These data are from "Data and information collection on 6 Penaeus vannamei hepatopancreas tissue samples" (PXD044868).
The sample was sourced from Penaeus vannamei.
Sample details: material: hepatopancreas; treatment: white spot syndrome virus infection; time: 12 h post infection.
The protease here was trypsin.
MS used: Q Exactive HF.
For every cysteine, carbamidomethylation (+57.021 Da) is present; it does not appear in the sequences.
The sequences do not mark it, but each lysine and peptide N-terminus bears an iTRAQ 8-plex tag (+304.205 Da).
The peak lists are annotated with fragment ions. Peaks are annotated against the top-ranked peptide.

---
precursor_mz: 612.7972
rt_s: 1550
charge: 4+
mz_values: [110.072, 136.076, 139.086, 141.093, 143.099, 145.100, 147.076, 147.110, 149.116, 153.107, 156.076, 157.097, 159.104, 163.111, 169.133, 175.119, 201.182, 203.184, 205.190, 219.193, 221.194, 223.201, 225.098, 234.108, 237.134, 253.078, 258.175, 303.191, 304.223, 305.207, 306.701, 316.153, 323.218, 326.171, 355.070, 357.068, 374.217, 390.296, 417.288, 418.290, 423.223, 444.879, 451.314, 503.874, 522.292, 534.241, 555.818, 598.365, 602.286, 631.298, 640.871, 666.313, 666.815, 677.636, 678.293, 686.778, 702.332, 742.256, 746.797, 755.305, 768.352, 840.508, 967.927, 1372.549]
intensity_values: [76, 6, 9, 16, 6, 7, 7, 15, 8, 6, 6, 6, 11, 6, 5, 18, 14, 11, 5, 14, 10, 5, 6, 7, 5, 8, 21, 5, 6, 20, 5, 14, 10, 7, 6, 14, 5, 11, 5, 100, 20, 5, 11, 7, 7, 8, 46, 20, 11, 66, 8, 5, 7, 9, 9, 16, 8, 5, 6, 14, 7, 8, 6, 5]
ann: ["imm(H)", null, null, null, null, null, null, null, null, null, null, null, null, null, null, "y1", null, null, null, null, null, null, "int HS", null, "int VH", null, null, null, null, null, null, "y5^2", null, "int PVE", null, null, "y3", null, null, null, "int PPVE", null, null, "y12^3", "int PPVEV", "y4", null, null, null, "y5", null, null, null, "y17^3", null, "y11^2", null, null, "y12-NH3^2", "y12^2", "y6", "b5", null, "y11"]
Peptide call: LPPVEVHSCDQNHPCQAR
Match probability: 0.99
Formula: C95[13C]7H162N33[15N]O32S2 | Theoretical neutral mass: 2447.1741 Da | Matched intensity: 36% | Bonds covered: 9 of 17 | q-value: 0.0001 | Source protein: Uncharacterized protein (C7M84_005657, A0A423TH11) | Taxon: Penaeus vannamei | Measured neutral mass: 2447.160 Da | Specificity: one end was not made by the enzyme